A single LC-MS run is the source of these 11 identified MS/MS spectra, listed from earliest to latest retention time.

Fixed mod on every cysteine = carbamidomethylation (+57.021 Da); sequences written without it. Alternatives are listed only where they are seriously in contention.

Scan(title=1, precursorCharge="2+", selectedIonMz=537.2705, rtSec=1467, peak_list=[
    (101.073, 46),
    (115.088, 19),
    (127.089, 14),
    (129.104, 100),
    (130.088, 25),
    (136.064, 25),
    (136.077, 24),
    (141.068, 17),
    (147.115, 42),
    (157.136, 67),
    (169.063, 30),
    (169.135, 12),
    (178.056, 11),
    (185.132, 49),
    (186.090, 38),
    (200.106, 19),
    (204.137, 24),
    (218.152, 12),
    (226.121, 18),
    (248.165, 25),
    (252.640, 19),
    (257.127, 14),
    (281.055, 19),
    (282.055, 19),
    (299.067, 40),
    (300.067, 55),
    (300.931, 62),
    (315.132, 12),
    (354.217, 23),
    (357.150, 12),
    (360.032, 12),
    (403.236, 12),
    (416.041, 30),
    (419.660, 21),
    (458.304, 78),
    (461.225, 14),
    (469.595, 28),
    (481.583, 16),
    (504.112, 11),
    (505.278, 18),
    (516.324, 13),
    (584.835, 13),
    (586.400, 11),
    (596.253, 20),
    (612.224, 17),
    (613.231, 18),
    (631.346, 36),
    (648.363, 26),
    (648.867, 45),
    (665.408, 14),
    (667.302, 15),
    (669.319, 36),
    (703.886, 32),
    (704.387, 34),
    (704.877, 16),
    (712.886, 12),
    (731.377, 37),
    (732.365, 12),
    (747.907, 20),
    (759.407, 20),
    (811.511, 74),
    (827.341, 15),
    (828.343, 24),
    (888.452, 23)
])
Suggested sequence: ANEQDLNAAK
Estimated confidence: 0.99
Labelled peaks: 147.115 = y1, 218.152 = y2, 403.236 = y4, 516.324 = y5, 631.346 = y6, 759.407 = y7, 888.452 = y8, 186.090 = b2, 315.132 = b3, 129.104 = y1-18, 130.088 = y1-17, 169.063 = b2-17, 101.073 = Imm-Q

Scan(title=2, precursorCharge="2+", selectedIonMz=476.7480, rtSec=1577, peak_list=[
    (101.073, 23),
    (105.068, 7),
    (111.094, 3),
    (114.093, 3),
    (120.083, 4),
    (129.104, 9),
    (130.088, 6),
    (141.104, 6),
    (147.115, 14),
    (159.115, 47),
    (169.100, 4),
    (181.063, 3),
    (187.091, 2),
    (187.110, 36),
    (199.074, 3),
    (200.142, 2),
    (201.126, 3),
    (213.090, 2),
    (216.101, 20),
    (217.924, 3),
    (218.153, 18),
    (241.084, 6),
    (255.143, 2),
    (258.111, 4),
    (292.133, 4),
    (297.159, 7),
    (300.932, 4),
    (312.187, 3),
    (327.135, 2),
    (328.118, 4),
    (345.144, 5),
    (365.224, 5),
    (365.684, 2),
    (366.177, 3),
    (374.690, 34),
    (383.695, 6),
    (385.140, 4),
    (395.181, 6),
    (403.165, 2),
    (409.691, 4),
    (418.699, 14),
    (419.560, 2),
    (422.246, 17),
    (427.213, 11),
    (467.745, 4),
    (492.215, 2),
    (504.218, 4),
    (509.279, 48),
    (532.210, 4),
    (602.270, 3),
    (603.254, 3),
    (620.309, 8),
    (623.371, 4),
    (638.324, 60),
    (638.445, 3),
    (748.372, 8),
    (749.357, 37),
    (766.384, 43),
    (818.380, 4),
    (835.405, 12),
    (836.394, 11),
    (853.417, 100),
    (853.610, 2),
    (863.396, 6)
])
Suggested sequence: VSQESGFAK
Estimated confidence: 0.99
Labelled peaks: 147.115 = y1, 218.153 = y2, 365.224 = y3, 422.246 = y4, 509.279 = y5, 255.143 = y5^2, 638.324 = y6, 766.384 = y7, 383.695 = y7^2, 853.417 = y8, 427.213 = y8^2, 187.110 = b2, 129.104 = y1-18, 130.088 = y1-17, 200.142 = y2-18, 201.126 = y2-17, 620.309 = y6-18, 748.372 = y7-18, 749.357 = y7-17, 374.690 = y7-18^2, 835.405 = y8-18, 836.394 = y8-17, 418.699 = y8-17^2, 169.100 = b2-18, 297.159 = b3-18, 159.115 = a2, 467.745 = parent-18^2, 216.101 = SQ internal, 258.111 = QE internal, 292.133 = SGF internal, 327.135 = SQE-18 internal, 345.144 = SQE internal, 101.073 = Imm-Q, 120.083 = Imm-F

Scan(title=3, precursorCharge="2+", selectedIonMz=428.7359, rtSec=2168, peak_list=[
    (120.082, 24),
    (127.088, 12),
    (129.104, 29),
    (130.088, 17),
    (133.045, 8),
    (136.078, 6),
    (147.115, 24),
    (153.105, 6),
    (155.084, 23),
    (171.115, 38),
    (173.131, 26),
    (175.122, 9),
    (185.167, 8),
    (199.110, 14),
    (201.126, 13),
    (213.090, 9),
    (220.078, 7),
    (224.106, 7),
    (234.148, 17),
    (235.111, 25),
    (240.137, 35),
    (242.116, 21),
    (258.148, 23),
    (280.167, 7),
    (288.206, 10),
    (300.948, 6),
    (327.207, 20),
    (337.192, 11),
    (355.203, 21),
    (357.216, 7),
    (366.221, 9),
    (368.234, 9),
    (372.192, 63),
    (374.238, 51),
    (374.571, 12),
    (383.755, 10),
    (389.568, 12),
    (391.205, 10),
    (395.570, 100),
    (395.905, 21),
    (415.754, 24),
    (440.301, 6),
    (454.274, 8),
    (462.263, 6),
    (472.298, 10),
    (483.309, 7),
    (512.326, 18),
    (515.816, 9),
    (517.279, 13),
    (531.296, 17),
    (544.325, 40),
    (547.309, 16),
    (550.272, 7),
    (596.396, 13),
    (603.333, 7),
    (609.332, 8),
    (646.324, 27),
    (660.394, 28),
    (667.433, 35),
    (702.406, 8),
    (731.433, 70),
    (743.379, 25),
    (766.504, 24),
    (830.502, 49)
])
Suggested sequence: LPDLNER
Estimated confidence: 0.90
Labelled peaks: 175.122 = y1, 531.296 = y4, 646.324 = y5, 743.379 = y6, 372.192 = y6^2
Apparently also in the isolation window: TPGSIVAIRPM[Oxidation]K (3+), giving 147.115 = y1, 199.110 = b2, 391.205 = y3, 547.309 = y4, 660.394 = y5, 731.433 = y6, 830.502 = y7

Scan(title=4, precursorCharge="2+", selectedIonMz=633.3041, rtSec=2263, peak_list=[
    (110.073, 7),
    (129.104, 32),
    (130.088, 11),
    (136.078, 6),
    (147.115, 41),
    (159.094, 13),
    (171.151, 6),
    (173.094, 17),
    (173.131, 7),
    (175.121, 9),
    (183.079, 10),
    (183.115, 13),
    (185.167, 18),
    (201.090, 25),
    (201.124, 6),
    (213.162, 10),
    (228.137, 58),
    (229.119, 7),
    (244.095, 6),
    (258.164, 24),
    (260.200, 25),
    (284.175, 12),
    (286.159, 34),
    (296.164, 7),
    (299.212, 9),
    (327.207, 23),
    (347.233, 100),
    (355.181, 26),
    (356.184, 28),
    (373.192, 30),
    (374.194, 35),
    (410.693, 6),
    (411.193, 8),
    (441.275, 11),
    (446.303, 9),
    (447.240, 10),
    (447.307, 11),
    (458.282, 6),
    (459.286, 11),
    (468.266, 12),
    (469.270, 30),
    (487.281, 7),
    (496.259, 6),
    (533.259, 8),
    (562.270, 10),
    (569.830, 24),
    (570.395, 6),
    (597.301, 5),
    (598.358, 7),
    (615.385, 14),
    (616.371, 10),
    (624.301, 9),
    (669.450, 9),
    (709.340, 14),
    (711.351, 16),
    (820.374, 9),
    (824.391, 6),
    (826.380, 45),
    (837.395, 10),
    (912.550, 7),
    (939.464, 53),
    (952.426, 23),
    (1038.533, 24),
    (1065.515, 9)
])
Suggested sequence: EALDQFDYHK
Estimated confidence: 0.99
Labelled peaks: 147.115 = y1, 284.175 = y2, 447.240 = y3, 562.270 = y4, 709.340 = y5, 837.395 = y6, 952.426 = y7, 1065.515 = y8, 533.259 = y8^2, 201.090 = b2, 129.104 = y1-18, 130.088 = y1-17, 820.374 = y6-17, 410.693 = y6-17^2, 183.079 = b2-18, 296.164 = b3-18, 411.193 = b4-18, 173.094 = a2, 624.301 = parent-18^2, 110.073 = Imm-H, 136.078 = Imm-Y

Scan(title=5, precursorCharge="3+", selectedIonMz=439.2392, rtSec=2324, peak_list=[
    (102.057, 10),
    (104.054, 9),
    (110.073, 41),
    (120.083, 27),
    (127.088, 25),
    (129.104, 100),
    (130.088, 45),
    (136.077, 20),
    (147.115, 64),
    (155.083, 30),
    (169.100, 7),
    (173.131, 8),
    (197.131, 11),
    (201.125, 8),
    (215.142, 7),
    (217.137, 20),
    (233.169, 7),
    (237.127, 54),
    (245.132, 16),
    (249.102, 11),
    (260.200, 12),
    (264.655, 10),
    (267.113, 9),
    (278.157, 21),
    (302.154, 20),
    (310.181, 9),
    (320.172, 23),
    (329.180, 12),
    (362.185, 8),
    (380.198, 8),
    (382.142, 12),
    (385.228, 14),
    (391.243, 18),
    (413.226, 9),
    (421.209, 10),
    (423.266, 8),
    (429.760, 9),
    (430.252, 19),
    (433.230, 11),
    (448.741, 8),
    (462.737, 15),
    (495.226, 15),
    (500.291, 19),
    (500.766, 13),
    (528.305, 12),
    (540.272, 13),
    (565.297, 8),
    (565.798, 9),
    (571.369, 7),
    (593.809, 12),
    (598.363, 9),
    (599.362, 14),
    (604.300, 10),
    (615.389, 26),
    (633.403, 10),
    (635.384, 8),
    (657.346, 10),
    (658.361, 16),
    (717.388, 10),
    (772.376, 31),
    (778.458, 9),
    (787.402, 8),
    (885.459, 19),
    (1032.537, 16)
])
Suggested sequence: ITTHDDPIYLK
Estimated confidence: 0.95
Labelled peaks: 147.115 = y1, 260.200 = y2, 423.266 = y3, 633.403 = y5, 500.766 = y8^2, 215.142 = b2, 129.104 = y1-18, 130.088 = y1-17, 197.131 = b2-18, 110.073 = Imm-H, 136.077 = Imm-Y
Apparently also in the isolation window: KGPFIDEHLMK (3+), giving 278.157 = y2, 391.243 = y3, 430.252 = b4, 528.305 = y4, 657.346 = y5, 658.361 = b6, 772.376 = y6, 885.459 = y7, 1032.537 = y8

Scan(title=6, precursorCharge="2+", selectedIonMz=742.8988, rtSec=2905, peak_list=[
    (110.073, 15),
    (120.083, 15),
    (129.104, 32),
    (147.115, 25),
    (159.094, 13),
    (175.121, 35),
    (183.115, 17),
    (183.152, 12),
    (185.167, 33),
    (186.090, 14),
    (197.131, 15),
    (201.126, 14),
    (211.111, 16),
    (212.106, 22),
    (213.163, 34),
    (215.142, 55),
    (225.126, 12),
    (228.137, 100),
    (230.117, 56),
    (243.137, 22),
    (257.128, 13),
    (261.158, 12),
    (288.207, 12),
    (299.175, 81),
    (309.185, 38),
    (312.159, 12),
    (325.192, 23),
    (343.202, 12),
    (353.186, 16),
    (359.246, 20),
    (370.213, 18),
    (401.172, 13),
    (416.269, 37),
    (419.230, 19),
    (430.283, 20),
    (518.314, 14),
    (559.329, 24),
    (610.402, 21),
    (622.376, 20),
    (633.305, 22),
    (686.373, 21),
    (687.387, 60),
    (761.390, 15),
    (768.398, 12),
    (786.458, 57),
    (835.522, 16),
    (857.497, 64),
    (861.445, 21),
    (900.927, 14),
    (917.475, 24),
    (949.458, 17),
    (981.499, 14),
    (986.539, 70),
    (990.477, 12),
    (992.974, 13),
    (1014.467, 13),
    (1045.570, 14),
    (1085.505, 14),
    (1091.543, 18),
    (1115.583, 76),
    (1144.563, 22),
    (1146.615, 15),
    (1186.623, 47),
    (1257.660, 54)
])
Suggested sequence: LNAAEEAVQEAAIR
Estimated confidence: 0.99
Labelled peaks: 175.121 = y1, 288.207 = y2, 359.246 = y3, 430.283 = y4, 559.329 = y5, 687.387 = y6, 786.458 = y7, 857.497 = y8, 986.539 = y9, 1115.583 = y10, 1186.623 = y11, 1257.660 = y12, 228.137 = b2, 299.175 = b3, 370.213 = b4, 211.111 = b2-17, 353.186 = b4-17, 186.090 = NA internal, 257.128 = NAA internal, 401.172 = AAEE internal

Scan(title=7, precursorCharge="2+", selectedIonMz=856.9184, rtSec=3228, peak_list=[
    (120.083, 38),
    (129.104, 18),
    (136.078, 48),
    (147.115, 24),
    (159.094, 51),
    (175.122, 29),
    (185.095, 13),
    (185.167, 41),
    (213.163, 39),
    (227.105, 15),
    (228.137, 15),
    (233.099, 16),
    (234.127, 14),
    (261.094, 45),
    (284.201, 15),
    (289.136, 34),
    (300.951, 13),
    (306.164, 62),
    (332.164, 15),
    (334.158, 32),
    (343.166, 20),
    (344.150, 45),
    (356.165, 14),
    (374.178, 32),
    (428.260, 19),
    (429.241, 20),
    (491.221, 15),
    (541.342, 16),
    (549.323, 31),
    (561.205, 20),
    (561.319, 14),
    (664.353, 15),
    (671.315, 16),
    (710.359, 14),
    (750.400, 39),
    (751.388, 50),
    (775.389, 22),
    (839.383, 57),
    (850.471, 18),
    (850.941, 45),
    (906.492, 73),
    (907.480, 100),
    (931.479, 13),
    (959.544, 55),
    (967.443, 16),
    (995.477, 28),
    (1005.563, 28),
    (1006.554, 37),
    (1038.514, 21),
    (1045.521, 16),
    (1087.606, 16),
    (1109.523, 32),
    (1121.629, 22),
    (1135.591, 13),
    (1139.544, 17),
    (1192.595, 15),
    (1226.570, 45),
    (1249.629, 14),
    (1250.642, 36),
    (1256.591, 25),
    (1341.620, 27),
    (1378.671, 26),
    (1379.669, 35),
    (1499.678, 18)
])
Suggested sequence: WFEDEVGVSNGAFVR with an M+1 precursor
Estimated confidence: 0.90
Labelled peaks: 175.122 = y1, 549.323 = y5, 750.400 = y7, 906.492 = y9, 1005.563 = y10, 1249.629 = y12, 1378.671 = y13, 334.158 = b2, 306.164 = a2, 344.150 = DEV internal, 120.083 = Imm-F, 159.094 = Imm-W, 1250.642 = y12 M+1, 1379.669 = y13 M+1

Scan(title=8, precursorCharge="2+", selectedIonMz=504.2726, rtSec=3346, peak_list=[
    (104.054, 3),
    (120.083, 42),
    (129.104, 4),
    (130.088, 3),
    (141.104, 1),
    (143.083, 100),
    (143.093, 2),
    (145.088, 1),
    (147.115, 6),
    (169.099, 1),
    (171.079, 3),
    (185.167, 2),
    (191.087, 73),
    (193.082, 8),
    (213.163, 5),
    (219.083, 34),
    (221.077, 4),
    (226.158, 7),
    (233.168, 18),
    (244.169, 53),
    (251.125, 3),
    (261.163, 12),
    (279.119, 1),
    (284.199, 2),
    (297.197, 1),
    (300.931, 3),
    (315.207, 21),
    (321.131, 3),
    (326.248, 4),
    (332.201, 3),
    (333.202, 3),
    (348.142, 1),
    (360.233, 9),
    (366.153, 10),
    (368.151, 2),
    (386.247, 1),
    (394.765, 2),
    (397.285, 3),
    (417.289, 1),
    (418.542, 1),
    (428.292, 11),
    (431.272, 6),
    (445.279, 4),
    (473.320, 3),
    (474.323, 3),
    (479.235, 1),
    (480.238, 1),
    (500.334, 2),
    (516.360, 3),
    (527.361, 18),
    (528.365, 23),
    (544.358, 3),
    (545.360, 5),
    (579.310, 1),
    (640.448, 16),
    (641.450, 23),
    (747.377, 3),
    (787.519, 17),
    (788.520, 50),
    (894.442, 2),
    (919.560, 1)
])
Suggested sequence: LFDIDAWK
Estimated confidence: 0.85
Labelled peaks: 147.115 = y1, 747.377 = y6, 894.442 = y7, 261.163 = b2, 130.088 = y1-17, 251.125 = y4-18^2, 233.168 = a2, 120.083 = Imm-F

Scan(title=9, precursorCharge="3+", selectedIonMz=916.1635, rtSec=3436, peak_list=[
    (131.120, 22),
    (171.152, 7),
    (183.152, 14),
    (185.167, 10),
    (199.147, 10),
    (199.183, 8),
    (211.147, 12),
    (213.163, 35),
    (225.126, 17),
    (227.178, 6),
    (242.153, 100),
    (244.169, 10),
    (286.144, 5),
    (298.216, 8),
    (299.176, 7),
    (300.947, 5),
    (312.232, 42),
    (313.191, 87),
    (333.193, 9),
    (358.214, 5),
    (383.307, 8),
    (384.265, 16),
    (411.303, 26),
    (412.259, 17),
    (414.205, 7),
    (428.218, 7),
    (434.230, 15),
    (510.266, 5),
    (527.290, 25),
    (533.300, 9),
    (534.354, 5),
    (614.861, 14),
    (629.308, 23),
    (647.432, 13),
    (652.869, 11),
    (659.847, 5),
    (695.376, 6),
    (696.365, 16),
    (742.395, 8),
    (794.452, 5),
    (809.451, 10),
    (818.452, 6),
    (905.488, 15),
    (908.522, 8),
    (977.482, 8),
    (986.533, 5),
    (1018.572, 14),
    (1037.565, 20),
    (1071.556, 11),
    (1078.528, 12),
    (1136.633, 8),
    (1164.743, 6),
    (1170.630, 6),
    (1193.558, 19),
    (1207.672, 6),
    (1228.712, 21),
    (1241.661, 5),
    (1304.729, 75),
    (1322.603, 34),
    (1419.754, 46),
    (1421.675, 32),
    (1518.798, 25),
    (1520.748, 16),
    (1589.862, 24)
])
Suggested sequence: IIAVHIPSDEQDAEPILSSIM[Oxidation]INPK
Estimated confidence: 0.90
Labelled peaks: 244.169 = y2, 358.214 = y3, 818.452 = y7, 905.488 = y8, 1018.572 = y9, 1228.712 = y11, 614.861 = y11^2, 227.178 = b2, 298.216 = b3, 647.432 = b6, 659.847 = b12^2, 199.183 = a2
Apparently also in the isolation window: LQAVDPAVEVLYVGTEK (2+), giving 242.153 = b2, 313.191 = b3, 412.259 = b4, 434.230 = y4, 527.290 = b5, 533.300 = y5, 695.376 = b7, 696.365 = y6, 794.452 = b8, 809.451 = y7, 908.522 = y8, 1037.565 = y9, 1136.633 = y10, 1207.672 = y11, 1304.729 = y12, 1419.754 = y13, 1589.862 = y15

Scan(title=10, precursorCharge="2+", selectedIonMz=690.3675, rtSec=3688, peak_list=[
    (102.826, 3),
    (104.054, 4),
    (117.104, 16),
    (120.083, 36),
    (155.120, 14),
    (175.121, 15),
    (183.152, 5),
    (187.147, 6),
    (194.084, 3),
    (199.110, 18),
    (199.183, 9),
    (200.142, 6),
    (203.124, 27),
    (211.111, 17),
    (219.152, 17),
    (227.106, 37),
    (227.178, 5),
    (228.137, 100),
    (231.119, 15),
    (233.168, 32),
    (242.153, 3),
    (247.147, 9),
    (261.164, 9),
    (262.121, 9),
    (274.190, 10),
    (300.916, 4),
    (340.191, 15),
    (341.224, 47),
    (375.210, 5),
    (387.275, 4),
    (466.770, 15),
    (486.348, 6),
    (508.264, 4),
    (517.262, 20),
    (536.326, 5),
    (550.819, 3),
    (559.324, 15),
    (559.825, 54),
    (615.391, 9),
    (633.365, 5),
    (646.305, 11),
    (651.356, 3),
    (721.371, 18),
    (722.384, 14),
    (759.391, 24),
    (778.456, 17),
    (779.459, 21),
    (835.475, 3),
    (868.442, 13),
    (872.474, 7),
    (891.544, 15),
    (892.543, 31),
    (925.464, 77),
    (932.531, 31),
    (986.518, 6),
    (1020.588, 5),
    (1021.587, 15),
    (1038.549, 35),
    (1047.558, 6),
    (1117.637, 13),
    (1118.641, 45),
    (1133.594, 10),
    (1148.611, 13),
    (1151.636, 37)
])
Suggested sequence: FVFNILEPMNR
Estimated confidence: 0.90
Other contenders: VMTDPIADFLTR with an M+1 precursor [0.05]
Labelled peaks (first sequence): 175.121 = y1, 517.262 = y4, 646.305 = y5, 759.391 = y6, 872.474 = y7, 986.518 = y8, 1133.594 = y9, 247.147 = b2, 508.264 = b4, 219.152 = a2, 104.054 = Imm-M, 120.083 = Imm-F
Apparently also in the isolation window: IFPELYEVIVR (2+), giving 261.164 = b2, 274.190 = y2, 387.275 = y3, 486.348 = y4, 615.391 = y5, 778.456 = y6, 891.544 = y7, 1020.588 = y8, 1117.637 = y9

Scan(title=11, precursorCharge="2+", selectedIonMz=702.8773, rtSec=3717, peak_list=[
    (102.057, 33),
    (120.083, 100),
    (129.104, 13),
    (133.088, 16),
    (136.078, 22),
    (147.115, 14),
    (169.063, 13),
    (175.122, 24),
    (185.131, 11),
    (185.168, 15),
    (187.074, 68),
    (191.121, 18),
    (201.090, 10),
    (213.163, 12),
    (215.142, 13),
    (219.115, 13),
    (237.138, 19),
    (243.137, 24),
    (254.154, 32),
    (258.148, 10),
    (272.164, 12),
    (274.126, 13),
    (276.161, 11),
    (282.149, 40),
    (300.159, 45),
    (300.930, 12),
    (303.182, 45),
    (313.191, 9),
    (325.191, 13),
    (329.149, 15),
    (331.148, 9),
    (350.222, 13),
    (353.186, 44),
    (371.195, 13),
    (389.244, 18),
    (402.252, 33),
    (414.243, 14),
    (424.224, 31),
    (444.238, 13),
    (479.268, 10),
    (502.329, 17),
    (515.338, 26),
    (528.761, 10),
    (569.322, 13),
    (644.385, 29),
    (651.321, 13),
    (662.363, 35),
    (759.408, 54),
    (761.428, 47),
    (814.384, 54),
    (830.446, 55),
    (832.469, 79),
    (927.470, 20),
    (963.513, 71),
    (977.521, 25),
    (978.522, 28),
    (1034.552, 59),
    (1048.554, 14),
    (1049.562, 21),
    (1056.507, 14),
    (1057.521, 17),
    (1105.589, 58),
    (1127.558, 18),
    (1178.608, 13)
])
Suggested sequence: EGIAAMAVCLLEK
Estimated confidence: 0.99
Labelled peaks: 147.115 = y1, 276.161 = y2, 389.244 = y3, 502.329 = y4, 662.363 = y5, 761.428 = y6, 832.469 = y7, 963.513 = y8, 1034.552 = y9, 1105.589 = y10, 187.074 = b2, 300.159 = b3, 371.195 = b4, 129.104 = y1-18, 258.148 = y2-18, 169.063 = b2-18, 282.149 = b3-18, 353.186 = b4-18, 424.224 = b5-18, 102.057 = a1, 272.164 = a3, 185.131 = IA internal, 215.142 = LE-28 internal, 243.137 = LE internal, 274.126 = CL internal, 313.191 = GIAA internal, 331.148 = AVC internal

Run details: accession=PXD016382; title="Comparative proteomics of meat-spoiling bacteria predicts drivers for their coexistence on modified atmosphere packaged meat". Recorded for this sample: material: bacterial cells; medium: meat simulation medium; time: exponential growth phase. Proteins were proteolysed with trypsin. The peptide ions were fragmented by HCD; the mass spectrometer was Q Exactive HF-X.